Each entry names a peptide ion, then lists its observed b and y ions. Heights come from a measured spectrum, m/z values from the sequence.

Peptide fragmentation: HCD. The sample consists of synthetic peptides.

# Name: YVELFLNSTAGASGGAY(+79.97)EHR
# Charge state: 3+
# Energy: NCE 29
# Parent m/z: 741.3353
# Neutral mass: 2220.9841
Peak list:
175.12 (rel. 220) [y1+]
263.14 (rel. 999) [b2+]
312.18 (rel. 160) [y2+]
392.18 (rel. 839) [b3+]
514.20 (rel. 120) [y9++]
542.71 (rel. 230) [y10++]
578.23 (rel. 130) [y11++]
672.27 (rel. 190) [y13++]
729.29 (rel. 909) [y14++]
785.84 (rel. 719) [y15++]
812.31 (rel. 210) [y6+]
859.37 (rel. 789) [y16++]
869.33 (rel. 699) [y7+]
915.91 (rel. 549) [y17++]
956.36 (rel. 799) [y8+]
980.43 (rel. 819) [y18++]
1027.40 (rel. 190) [y9+]
1084.42 (rel. 909) [y10+]
1155.46 (rel. 220) [y11+]
1256.51 (rel. 170) [y12+]
1343.54 (rel. 180) [y13+]

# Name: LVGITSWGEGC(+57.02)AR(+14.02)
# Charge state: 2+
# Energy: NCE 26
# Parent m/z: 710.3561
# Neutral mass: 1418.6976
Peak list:
189.13 (rel. 30) [y1+]
213.16 (rel. 250) [b2+]
260.17 (rel. 20) [y2+]
270.18 (rel. 350) [b3+]
383.27 (rel. 110) [b4+]
425.19 (rel. 40) [y7++]
477.22 (rel. 110) [y4+]
484.31 (rel. 80) [b5+]
519.23 (rel. 100) [y9++]
604.28 (rel. 100) [y11++]
606.27 (rel. 50) [y5+]
663.29 (rel. 669) [y6+]
757.42 (rel. 30) [b7+]
849.37 (rel. 330) [y7+]
936.40 (rel. 500) [y8+]
943.49 (rel. 30) [b9+]
1037.45 (rel. 999) [y9+]
1207.55 (rel. 460) [y11+]

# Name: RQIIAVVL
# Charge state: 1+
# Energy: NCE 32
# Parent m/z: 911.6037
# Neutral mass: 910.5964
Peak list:
285.17 (rel. 274) [b2+]
398.25 (rel. 233) [b3+]
511.34 (rel. 342) [b4+]
582.37 (rel. 383) [b5+]
681.44 (rel. 794) [b6+]
780.51 (rel. 999) [b7+]

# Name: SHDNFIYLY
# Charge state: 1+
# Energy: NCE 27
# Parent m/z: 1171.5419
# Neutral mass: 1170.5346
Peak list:
225.10 (rel. 140) [b2+]
340.13 (rel. 100) [b3+]
454.17 (rel. 230) [b4+]
601.24 (rel. 899) [b5+]
714.32 (rel. 999) [b6+]
877.38 (rel. 729) [b7+]
990.47 (rel. 579) [b8+]
1084.51 (rel. 20) [y8+]

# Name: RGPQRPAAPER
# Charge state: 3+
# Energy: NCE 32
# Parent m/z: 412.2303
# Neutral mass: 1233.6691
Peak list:
175.12 (rel. 777) [y1+]
214.13 (rel. 166) [b2+]
298.17 (rel. 611) [b5++]
320.67 (rel. 166) [y6++]
382.22 (rel. 111) [b7++]
401.21 (rel. 333) [y3+]
417.74 (rel. 611) [b8++]
439.24 (rel. 278) [b4+]
472.25 (rel. 278) [y4+]
511.28 (rel. 166) [y9++]
530.79 (rel. 555) [b10++]
539.79 (rel. 721) [y10++]
543.29 (rel. 222) [y5+]
640.34 (rel. 999) [y6+]